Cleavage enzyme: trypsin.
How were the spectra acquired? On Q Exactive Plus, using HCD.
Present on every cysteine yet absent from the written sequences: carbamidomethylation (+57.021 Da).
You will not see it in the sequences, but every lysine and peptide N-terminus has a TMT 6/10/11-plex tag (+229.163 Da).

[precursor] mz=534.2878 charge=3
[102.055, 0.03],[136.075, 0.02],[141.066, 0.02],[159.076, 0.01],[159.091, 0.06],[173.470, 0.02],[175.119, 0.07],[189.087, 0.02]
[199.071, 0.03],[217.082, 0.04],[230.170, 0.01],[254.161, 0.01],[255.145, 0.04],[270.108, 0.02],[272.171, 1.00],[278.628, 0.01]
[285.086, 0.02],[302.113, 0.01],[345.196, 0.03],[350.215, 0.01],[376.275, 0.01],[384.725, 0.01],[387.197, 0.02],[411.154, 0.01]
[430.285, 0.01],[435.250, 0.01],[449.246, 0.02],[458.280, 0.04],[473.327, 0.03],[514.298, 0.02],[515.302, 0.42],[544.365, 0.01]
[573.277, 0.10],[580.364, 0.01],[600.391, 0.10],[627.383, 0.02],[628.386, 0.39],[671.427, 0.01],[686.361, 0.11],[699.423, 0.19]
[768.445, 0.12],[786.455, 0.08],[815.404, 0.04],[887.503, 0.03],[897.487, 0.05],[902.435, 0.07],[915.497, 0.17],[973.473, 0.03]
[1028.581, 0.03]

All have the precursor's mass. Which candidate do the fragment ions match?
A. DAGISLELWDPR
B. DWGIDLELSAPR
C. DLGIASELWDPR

Candidate C, DLGIASELWDPR. Match counts for b and y ions: 10 for A, 3 for B and 16 for C.

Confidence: confident
Matched peaks: y2 (272.171), b3 (515.302), b4 (628.386), b5 (699.423), b7 (915.497), b6-H2O (768.445), y5 (686.361), y4 (573.277), a4 (600.391), b6 (786.455), y1 (175.119), y7 (902.435), W immonium (159.091), b7-H2O (897.487), y6 (815.404), b2 (458.280), int SE (217.082), y2-NH3 (255.145), a7 (887.503), b1 (345.196), int SE-H2O (199.071), y8 (973.473), E immonium (102.055), b8 (1028.581), int SE-CO (189.087), y3 (387.197), int AS-H2O (141.066), a5 (671.427), y4-NH3++ (278.628), y2-H2O (254.161), int AS (159.076), a2 (430.285), int WD (302.113), cleaved tag (230.170)